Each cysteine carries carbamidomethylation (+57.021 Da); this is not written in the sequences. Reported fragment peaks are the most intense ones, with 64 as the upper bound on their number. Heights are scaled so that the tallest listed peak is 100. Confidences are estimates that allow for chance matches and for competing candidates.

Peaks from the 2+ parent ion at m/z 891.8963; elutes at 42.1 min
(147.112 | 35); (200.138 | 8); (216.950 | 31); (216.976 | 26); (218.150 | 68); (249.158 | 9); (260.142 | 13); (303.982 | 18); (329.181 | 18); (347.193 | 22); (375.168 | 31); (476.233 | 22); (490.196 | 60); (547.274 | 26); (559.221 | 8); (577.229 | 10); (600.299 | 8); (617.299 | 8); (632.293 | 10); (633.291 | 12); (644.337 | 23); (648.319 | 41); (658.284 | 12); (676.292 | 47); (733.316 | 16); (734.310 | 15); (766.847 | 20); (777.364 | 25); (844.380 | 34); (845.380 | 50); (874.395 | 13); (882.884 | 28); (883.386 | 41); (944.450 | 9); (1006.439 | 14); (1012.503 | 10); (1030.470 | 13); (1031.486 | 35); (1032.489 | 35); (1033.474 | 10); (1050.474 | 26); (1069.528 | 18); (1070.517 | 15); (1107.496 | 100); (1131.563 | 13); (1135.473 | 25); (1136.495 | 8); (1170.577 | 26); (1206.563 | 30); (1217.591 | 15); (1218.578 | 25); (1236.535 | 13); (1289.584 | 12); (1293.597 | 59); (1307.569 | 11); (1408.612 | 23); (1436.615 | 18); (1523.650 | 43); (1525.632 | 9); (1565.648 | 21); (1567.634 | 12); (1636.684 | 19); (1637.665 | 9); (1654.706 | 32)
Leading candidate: KMDDSVGCLETAEEAK - 0.99
Chemical formula: C71H119N19O30S2 | Theoretical neutral mass: 1781.7812 Da | Error: -1.7 ppm | Cleavages seen: 14 of 15 | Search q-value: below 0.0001 | Neutral mass: 1781.778 Da | Stretches of unproven order: C8-L9
Peak assignments:
m/z 147.112: y1
m/z 218.150: y2
m/z 347.193: y3
m/z 476.233: y4
m/z 547.274: y5
m/z 648.319: y6
m/z 777.364: y7
m/z 1050.474: y9
m/z 1107.496: y10
m/z 1206.563: y11
m/z 1293.597: y12
m/z 1408.612: y13
m/z 1523.650: y14
m/z 1654.706: y15
m/z 260.142: b2
m/z 375.168: b3
m/z 490.196: b4
m/z 577.229: b5
m/z 676.292: b6
m/z 733.316: b7
m/z 1006.439: b9
m/z 1135.473: b10
m/z 1236.535: b11
m/z 1307.569: b12
m/z 1436.615: b13
m/z 1565.648: b14
m/z 1636.684: b15
m/z 200.138: y2-H2O
m/z 329.181: y3-H2O
m/z 1637.665: y15-NH3
m/z 559.221: b5-H2O
m/z 658.284: b6-H2O
m/z 882.884: precursor-H2O++
m/z 883.386: precursor-NH3++
Another precursor seems to contribute: GAEAANVTGPDGVPVEGSR (2+), giving y6 644.337, y10 1012.503, y11 1069.528, y12 1170.577

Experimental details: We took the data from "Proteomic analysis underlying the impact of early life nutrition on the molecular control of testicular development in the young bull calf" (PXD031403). The biological material was derived from Bos taurus. The sample: material: testes parenchyma. The sample was digested using trypsin. Note that the data were acquired on Q Exactive with HCD fragmentation.